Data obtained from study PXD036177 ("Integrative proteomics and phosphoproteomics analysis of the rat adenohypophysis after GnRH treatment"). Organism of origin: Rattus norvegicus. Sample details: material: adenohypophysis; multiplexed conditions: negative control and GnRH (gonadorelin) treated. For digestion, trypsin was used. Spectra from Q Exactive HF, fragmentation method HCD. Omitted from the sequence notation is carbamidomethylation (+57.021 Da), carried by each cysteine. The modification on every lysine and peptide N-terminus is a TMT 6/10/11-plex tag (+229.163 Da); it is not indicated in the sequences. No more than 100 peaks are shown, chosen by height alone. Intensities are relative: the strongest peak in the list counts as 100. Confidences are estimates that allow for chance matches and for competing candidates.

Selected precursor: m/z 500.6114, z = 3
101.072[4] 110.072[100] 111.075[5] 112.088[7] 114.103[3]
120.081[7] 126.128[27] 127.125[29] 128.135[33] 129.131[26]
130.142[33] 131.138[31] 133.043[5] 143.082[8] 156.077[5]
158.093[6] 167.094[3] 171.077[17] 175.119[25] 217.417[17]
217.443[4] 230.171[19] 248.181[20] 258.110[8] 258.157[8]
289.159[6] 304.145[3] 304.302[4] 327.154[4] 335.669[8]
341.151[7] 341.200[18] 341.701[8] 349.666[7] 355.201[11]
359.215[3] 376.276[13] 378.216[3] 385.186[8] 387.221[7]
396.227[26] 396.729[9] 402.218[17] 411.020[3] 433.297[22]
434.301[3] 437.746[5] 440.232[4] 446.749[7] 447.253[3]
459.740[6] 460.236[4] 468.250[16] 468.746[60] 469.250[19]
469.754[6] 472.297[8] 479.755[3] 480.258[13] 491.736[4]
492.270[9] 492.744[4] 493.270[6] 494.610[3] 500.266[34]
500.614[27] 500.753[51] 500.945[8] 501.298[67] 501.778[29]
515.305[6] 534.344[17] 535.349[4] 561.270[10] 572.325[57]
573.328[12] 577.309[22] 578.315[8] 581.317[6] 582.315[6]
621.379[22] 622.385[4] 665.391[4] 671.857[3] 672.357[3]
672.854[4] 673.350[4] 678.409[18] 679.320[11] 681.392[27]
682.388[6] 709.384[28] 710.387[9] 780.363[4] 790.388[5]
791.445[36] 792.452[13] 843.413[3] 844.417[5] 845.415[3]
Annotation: 376.276 -> y1 +K; 433.297 -> y2 +G; 534.344 -> y3 +T; 621.379 -> y4 +S; 791.445 -> y6 +P[+15.9949]G; 396.227 -> y6++; 402.218 -> b2 +GD; 515.305 -> b3 +I; 572.325 -> b4 +G; 709.384 -> b5 +H; 355.201 -> b5++; 440.232 -> b7++ +P[+15.9949]G; 387.221 -> y6-H2O++; 681.392 -> a5; 494.610 -> prec-H2O+++; 500.614 -> prec+++; 143.082 -> int(P[+15.9949]G-CO); 171.077 -> int(P[+15.9949]G); 258.110 -> int(P[+15.9949]GS); 110.072 -> immonium H; 230.171 -> tag ion; 126.128 -> reporter ion; 127.125 -> reporter ion; 128.135 -> reporter ion; 129.131 -> reporter ion; 130.142 -> reporter ion; 131.138 -> reporter ion; 111.075 -> immonium H M+1; 396.729 -> y6++ M+1; 434.301 -> y2 M+1; 500.945 -> prec+++ M+1; 535.349 -> y3 M+1; 573.328 -> b4 M+1; 622.385 -> y4 M+1; 710.387 -> b5 M+1; 792.452 -> y6 M+1
Likeliest peptide: GDIGHP[+15.9949]GSTGK (0.75)